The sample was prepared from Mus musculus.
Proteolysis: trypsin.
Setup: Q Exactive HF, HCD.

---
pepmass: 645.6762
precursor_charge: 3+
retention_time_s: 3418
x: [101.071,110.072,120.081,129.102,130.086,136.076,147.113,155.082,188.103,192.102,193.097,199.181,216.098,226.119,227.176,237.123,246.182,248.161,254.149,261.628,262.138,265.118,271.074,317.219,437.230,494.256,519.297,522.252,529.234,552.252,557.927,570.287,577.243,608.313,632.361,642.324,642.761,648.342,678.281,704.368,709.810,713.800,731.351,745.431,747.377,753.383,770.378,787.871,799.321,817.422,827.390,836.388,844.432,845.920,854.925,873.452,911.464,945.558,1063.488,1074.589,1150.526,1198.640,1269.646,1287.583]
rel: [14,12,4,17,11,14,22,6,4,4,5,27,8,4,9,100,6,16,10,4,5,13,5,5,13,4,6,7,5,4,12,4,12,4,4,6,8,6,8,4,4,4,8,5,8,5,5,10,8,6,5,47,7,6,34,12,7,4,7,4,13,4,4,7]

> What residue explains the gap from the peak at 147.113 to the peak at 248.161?
The step is 101.048; threonine (T) has residue mass 101.048 and matches it.

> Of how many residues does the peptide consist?
16 amino acid residues.

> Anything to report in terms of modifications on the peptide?
No.

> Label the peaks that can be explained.
147.113 -> y(1) +K; 248.161 -> y(2) +T; 1269.646 -> y(10); 747.377 -> y(12)^2+ +SH; 854.925 -> y(14)^2+ +SQ; 570.287 -> y(14)^3+; 911.464 -> y(15)^2+ +L; 227.176 -> b(2) +LL; 844.432 -> b(14)^2+; 129.102 -> y(1)-H2O; 130.086 -> y(1)-NH3; 845.920 -> y(14)-H2O^2+; 648.342 -> b(6)-H2O; 199.181 -> a(2); 101.071 -> Imm-Q; 110.072 -> Imm-H; 120.081 -> Imm-F; 136.076 -> Imm-Y

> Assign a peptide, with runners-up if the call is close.
LLSQSHAYQQFLRDTK
ID confidence: 99%
Close rivals: none